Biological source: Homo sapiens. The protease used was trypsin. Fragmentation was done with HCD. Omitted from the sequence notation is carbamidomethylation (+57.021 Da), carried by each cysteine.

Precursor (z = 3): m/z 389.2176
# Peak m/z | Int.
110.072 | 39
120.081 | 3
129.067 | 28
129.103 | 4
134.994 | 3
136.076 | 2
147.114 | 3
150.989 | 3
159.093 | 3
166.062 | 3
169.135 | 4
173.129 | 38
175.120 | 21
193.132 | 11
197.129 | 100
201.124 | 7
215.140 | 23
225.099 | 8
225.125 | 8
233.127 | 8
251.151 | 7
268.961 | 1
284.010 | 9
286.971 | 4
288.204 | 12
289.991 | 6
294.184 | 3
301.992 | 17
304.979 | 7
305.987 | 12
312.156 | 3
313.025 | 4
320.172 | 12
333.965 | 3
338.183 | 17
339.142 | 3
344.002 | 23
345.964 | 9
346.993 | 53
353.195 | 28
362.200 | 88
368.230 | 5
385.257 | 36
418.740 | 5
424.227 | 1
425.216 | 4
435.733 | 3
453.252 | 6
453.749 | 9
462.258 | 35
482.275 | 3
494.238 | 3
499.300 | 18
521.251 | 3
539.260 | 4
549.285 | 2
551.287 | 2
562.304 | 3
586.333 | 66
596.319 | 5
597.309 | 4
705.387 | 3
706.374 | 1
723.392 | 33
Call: EISIHSNPLR (80%); else EISIHSNPIR (20%)
Observed mass: 1164.631 Da
Explained peaks for the first candidate: y1 175.120, y2 288.204, y3 385.257, y3^2 193.132, y4 499.300, y5 586.333, y6 723.392, y6^2 362.200, y7^2 418.740, y8^2 462.258, y3-17 368.230, y4-17 482.275, y6-18 705.387, y6-18^2 353.195, y8-18^2 453.252, y8-17^2 453.749, b2-18 225.125, b3-18 312.156, b5-18 562.304, a2 215.140, int(IS-28) 173.129, int(IS) 201.124, int(HS) 225.099, int(IH) 251.151, int(SIH-18) 320.172, int(SIH) 338.183, int(HSN) 339.142, int(SIHS) 425.216, immonium H 110.072